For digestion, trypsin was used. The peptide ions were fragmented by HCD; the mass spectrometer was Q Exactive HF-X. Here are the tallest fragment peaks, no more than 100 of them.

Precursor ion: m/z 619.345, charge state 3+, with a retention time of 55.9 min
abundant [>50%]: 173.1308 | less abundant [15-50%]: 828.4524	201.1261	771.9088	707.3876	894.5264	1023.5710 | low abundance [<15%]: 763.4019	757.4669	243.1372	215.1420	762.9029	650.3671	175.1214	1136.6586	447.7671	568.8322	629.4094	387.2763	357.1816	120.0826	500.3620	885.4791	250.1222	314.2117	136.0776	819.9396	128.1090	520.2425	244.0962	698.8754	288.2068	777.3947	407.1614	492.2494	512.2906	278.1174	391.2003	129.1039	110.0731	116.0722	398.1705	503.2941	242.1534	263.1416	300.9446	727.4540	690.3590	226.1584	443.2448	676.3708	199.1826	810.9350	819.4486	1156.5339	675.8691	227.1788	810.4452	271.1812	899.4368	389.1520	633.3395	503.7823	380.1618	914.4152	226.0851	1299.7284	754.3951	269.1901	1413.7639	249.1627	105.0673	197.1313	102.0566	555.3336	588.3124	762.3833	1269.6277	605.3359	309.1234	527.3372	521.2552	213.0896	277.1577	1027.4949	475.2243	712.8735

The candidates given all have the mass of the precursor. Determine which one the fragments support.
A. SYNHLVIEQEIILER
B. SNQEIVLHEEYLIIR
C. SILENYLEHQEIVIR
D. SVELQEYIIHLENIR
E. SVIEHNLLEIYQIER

SILENYLEHQEIVIR, labeled C. In terms of matched b and y ions, the counts are 1 for A, 2 for B, 20 for C, 6 for D and 1 for E.

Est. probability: 99%
Fragment ions: {"y(1)": 175.1214, "y(2)": 288.2068, "y(3)": 387.2763, "y(4)": 500.3620, "y(5)": 629.4094, "y(6)": 757.4669, "y(7)": 894.5264, "y(7)^2+": 447.7671, "y(8)": 1023.5710, "y(8)^2+": 512.2906, "y(9)": 1136.6586, "y(9)^2+": 568.8322, "y(10)": 1299.7284, "y(10)^2+": 650.3671, "y(11)": 1413.7639, "y(11)^2+": 707.3876, "y(12)^2+": 771.9088, "y(13)^2+": 828.4524, "b(2)": 201.1261, "b(3)": 314.2117, "y(2)-17": 271.1812, "y(11)-17^2+": 698.8754, "y(12)-18^2+": 762.9029, "y(12)-17^2+": 763.4019, "y(13)-18^2+": 819.4486, "y(13)-17^2+": 819.9396, "a(2)": 173.1308, "internal-IL-28": 199.1826, "internal-LE-28": 215.1420, "internal-EN-18": 226.0851, "internal-IL": 227.1788, "internal-LE": 243.1372, "internal-EN": 244.0962, "internal-YL-28": 249.1627, "internal-NY-28": 250.1222, "internal-YL": 277.1577, "internal-NY": 278.1174, "internal-LEN": 357.1816, "internal-ENY-18": 389.1520, "internal-NYL": 391.2003, "internal-ENY": 407.1614, "E immonium": 102.0566, "H immonium": 110.0731, "Y immonium": 136.0776}